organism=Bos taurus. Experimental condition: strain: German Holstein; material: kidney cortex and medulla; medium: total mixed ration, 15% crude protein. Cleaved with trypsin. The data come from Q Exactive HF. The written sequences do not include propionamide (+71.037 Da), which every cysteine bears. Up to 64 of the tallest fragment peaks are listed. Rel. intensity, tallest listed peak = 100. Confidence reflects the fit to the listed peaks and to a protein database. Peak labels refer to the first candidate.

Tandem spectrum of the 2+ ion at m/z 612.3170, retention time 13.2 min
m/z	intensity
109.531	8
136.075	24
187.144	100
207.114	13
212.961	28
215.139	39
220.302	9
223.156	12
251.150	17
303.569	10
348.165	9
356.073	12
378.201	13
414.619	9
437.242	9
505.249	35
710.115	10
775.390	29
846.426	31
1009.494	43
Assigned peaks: 136.075 immonium Y, 187.144 a2, 215.139 b2, 378.201 b3, 505.249 y9++, 775.390 y7, 846.426 y8, 1009.494 y9
Sequences that fit: {"TIYAAADNKEK": "90%"}
Calculated monoisotopic mass: 1222.6194 Da
Error: +0.1 ppm
Explained intensity: 68%
Cleavages seen: 3 of 10
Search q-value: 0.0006
Source protein: Odorant-binding protein-like (MGC151921, Q0IIA2)
Protein positions: 34-44
Taxon: Bos taurus
Measured neutral mass: 1222.619 Da
Residues the ladder does not order: T1-I2, A5-K11